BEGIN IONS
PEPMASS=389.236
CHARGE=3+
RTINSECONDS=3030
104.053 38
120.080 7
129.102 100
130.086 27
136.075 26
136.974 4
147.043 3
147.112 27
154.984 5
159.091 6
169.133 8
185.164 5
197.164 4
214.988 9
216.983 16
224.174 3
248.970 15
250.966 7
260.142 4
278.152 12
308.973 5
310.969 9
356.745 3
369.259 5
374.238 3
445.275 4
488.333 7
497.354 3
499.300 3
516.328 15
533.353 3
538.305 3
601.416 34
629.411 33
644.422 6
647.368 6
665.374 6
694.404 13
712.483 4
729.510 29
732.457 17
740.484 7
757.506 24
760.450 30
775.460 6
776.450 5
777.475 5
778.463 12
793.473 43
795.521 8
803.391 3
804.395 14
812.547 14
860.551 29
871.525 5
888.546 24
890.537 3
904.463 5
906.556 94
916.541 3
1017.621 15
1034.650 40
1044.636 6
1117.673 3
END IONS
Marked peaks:
| m/z | ion |
|---|---|
| 147.112 | y1 +K |
| 278.152 | y2 +M |
| 538.305 | y4 +FL |
| 694.404 | y5 +R |
| 793.473 | y6 +V |
| 906.556 | y7 +L |
| 1034.650 | y8 +K |
| 260.142 | b2 +MK |
| 775.460 | b6 |
| 888.546 | b7 +L |
| 129.102 | y1-H2O |
| 130.086 | y1-NH3 |
| 776.450 | y6-NH3 |
| 1017.621 | y8-NH3 |
| 871.525 | b7-NH3 |
| 860.551 | a7 |
| 369.259 | internal LVR |
| 497.354 | internal KLVR |
| 516.328 | internal LVRF |
| 104.053 | immonium M |
| 120.080 | immonium F |
Best hit: MKLVRFLMK (prob. 0.99)
Formula: C54H96N14O10S2; Calculated monoisotopic mass: 1164.6875 Da; Backbone bonds with an ion: 8 of 8; Protein: Small nuclear ribonucleoprotein Sm D1 (SNRPD1, P62314); Residues: 1-9; Measured neutral mass: 1164.686 Da; Order not fixed by the main ion series: none

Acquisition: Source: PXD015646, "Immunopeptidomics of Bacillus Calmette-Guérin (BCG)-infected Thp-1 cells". Sample conditions: organism: Homo sapiens infected with Mycobacterium bovis BCG; strain: THP-1; material: macrophage-like cells (PMA-differentiated); treatment: infection with BCG-GFP; extract: HLA class I-bound peptides (W6/32 immunoprecipitation); fraction: pooled odd HPLC fractions. Which protease was used? None; the peptides were measured undigested. Run on Orbitrap Fusion Lumos.